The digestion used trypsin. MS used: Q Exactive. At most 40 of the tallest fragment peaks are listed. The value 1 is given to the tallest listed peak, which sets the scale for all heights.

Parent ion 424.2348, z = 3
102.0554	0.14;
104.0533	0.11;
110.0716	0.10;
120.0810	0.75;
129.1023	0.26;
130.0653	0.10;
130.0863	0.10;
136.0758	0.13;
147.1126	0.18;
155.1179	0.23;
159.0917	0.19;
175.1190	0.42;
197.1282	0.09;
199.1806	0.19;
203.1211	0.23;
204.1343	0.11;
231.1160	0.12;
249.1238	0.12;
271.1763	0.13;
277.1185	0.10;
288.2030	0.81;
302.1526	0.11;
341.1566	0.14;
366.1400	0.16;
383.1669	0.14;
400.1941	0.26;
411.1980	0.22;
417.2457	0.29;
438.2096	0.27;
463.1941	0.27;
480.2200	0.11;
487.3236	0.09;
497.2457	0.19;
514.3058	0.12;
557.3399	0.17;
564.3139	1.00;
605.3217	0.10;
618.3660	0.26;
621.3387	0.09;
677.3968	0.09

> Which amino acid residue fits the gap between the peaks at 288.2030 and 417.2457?
The distance between the peaks is 129.0427, which fits the residue mass of glutamate (E), 129.0426.

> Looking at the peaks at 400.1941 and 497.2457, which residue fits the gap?
The distance between the peaks is 97.0516, which fits the residue mass of proline (P), 97.0528.

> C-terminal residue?
Residue: arginine (R).

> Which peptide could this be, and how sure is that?
1) NERPPIFEIR: almost certain

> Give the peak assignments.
[(102.0554, "imm. E"), (120.0810, "imm. F"), (175.1190, "y1"), (249.1238, "b4²⁺"), (271.1763, "y2-NH3"), (277.1185, "internal-FE"), (288.2030, "y2"), (383.1669, "b3-NH3"), (400.1941, "b3"), (417.2457, "y3"), (480.2200, "b4-NH3"), (497.2457, "b4"), (514.3058, "y8²⁺"), (564.3139, "y4"), (677.3968, "y5")]

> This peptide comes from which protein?
EGF-like domain-containing protein (LOC127371502, A0A8C4HG93), residues 790 to 799; number of other genes with the same peptide: 1.